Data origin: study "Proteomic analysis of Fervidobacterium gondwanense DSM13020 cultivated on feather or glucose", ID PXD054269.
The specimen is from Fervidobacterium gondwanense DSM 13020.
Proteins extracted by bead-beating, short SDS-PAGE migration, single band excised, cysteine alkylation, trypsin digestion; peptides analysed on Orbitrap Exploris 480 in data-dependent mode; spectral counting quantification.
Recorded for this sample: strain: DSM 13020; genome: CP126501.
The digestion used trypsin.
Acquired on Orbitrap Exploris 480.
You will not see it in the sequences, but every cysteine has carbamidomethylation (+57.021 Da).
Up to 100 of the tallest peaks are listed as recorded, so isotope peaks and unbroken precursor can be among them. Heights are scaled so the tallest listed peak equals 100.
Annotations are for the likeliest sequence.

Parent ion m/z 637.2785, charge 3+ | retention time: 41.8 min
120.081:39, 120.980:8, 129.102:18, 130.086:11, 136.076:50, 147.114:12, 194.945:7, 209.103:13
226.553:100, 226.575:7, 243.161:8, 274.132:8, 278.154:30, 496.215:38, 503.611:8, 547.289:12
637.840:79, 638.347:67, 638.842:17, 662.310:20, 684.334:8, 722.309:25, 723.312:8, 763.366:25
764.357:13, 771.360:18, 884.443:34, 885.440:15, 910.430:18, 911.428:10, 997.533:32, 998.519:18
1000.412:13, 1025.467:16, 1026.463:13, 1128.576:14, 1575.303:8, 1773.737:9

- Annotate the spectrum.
  547.289 = y5 | 662.310 = y6 | 763.366 = y7 | 910.430 = y8 | 1025.467 = y9 | 209.103 = b2 | 496.215 = b5 | 722.309 = b7 | 1000.412 = b9 | 120.081 = F immonium | 136.076 = Y immonium | 723.312 = b7 13C | 911.428 = y8 13C | 1026.463 = y9 13C

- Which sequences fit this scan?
  HATGEPEYDFTDESGVR - confident, 99%

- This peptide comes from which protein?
  Uncharacterized conserved protein, DUF1015 family (SAMN02745226_00796, A0A1M7SDN8), residues 163 to 179.

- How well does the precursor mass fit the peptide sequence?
  By calculation the m/z is 637.2781, which means an error of +0.6 ppm.

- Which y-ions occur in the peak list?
  y5, y6, y7, y8 and y9.

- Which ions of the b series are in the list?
  b2, b5, b7 and b9.